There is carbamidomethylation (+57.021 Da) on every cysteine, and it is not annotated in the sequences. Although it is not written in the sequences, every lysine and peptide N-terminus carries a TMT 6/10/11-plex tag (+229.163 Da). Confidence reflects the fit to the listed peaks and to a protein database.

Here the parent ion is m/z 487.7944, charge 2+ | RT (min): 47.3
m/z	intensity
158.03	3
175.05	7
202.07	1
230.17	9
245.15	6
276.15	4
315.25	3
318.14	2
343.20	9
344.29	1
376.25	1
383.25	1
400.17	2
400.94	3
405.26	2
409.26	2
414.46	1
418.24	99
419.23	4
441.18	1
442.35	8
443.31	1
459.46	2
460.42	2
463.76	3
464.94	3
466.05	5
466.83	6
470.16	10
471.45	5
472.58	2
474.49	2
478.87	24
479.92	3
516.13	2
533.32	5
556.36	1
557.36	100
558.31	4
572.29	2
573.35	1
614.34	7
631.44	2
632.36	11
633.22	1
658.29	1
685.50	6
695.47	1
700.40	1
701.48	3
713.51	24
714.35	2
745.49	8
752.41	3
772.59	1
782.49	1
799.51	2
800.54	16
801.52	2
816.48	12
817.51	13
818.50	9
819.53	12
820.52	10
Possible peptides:
  LVDGVSR | confident
Elemental formula: C39[13C]4H76N11[15N]O13 | Monoisotopic mass: 973.5759 Da | Precursor error: -1.7 ppm | Share of listed intensity explained: 67% | Backbone bonds with an ion: 5 of 6 | Source protein: Scavenger receptor cysteine-rich type 1 protein M130 (Cd163, Q2VLH6) | Protein positions: 267-273
Fragment ions: 557.36 (b(3)); 418.24 (y(4)); 478.87 (prec-18^2); 713.51 (b(5)); 800.54 (b(6)); 632.36 (y(6)); 343.20 (b(1) or y(3)-18); 442.35 (b(2)); 175.05 (y(1)); 245.15 (y(2)-17); 685.50 (a(5)); 533.32 (y(5)); 419.23 (y(4) 13C); 558.31 (b(3) 13C); 158.03 (y(1)-17); 315.25 (a(1)); 400.17 (y(4)-18); 714.35 (b(5) 13C); 801.52 (b(6) 13C); 443.31 (b(2) 13C); 633.22 (y(6) 13C)

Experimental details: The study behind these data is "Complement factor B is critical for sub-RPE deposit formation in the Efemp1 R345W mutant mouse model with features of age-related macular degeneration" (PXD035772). The biological source of the sample is Mus musculus. Protein cleavage by trypsin. Instrument used: Orbitrap Fusion Lumos. Fragmentation used: CID. Fragments were measured at unit resolution, so match them within 0.5 m/z.